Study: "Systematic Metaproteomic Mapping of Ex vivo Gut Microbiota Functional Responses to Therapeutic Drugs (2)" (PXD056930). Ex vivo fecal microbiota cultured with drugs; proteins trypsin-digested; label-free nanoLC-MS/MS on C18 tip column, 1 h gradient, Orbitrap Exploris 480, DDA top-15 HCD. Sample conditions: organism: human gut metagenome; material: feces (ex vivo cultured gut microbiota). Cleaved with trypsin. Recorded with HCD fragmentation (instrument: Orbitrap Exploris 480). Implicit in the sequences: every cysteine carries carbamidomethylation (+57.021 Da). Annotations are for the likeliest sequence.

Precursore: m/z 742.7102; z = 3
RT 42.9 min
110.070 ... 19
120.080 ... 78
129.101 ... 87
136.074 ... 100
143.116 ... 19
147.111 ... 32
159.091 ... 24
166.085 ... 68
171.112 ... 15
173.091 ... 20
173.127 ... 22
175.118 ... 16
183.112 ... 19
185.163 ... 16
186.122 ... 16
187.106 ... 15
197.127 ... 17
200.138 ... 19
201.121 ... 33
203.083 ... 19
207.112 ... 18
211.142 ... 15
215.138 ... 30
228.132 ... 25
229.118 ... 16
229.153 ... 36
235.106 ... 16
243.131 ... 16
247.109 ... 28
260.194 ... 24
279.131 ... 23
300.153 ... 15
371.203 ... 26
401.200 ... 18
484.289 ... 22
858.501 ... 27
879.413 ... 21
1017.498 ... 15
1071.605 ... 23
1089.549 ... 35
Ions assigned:
120.080: F immonium
129.101: y1-H2O
147.111: y1
183.112: b2-CH4SO
247.109: b2
260.194: y2
879.413: y7
1089.549: y9
Call: VM[Oxidation]AFTTNKLDPLFENNDLK (prob. 90%)
Modifications: oxidation on M2
Formula: C99H156N24O32S
Theoretical neutral mass: 2225.1038 Da
Error: +2.2 ppm
Share of listed intensity explained: 29%
Cleavages seen: 5 of 18
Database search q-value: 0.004
Order not fixed by the main ion series: V1-M2, A3-D10, P11-L12, F13-D17